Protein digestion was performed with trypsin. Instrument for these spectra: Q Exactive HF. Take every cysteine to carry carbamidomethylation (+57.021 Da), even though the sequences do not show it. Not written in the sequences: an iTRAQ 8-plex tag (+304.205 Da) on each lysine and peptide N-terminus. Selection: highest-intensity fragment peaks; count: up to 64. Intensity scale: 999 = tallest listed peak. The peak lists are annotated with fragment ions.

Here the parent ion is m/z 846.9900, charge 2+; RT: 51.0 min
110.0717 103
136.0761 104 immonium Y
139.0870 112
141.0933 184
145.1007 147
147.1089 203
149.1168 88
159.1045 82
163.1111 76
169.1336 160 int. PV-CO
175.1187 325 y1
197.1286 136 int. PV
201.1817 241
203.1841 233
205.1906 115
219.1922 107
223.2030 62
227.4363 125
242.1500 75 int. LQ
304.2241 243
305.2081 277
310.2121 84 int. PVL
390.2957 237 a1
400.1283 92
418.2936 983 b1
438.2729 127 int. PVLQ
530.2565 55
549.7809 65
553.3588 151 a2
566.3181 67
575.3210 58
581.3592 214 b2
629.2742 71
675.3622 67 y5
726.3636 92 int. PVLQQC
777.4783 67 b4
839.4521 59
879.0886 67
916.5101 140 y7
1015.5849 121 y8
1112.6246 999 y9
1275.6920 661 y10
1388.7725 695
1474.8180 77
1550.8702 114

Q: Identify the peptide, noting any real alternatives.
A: LYPVLQQCLVR
Confidence: 0.99

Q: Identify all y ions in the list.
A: y1, y5, y7, y8, y9 and y10.

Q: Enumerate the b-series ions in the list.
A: b1, b2 and b4.

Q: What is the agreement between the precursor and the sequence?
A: The calculated m/z equals 846.9923; accordingly, the error equals -2.7 ppm.

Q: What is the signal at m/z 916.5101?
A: That peak, m/z 916.5101, is y7: the last 7 residues (LQQCLVR), charge 1+.